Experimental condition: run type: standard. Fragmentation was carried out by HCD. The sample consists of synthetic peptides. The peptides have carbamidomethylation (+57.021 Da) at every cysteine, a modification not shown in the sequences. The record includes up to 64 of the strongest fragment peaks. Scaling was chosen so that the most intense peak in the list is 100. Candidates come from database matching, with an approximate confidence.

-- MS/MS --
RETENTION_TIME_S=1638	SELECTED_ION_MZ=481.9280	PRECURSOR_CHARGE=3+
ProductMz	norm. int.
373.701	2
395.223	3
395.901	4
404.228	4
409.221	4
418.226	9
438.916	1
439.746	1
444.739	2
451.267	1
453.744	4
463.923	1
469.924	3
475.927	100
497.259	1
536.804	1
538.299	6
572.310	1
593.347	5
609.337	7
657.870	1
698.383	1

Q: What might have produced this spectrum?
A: EELRLGHASYLR
Estimated confidence: firm, 99%
Close rivals: none in contention

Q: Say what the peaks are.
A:
- 373.701: y6++
- 395.901: y10+++
- 409.221: b7-H2O++
- 418.226: b7++
- 438.916: y11+++
- 444.739: b8-H2O++
- 451.267: y3
- 453.744: b8++
- 475.927: precursor-H2O+++
- 497.259: b9++
- 536.804: y9++
- 538.299: y4
- 593.347: y10++
- 609.337: y5
- 657.870: y11++
- 698.383: b6